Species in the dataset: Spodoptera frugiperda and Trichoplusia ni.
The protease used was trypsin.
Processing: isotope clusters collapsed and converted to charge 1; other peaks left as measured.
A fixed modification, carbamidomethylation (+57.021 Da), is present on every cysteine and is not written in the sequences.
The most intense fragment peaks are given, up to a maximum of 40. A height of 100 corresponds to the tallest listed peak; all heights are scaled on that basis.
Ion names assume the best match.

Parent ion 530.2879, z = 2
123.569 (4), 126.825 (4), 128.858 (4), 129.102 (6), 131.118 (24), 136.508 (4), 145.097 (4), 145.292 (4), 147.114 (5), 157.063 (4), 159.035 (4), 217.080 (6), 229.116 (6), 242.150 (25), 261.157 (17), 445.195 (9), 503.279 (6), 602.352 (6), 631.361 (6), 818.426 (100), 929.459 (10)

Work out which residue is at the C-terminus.
K, lysine.

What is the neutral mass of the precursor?
1058.561 Da [(m/z − 1.00728) × 2].

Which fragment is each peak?
129.102 → y1-H2O
147.114 → y1
242.150 → b2
261.157 → y2
445.195 → int(SEVE)
503.279 → y4
602.352 → y5
818.426 → y7
929.459 → y8-NH3

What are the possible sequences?
LQSEVELNK, 0.99

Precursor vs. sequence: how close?
The theoretical value, m/z 530.2877, yields a relative error of +0.4 ppm.

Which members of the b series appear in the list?
b2.

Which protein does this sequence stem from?
LOW QUALITY PROTEIN: zinc finger protein 800-like (LOC113506418, A0A7E5WXN9, Trichoplusia ni), residues 546 to 554.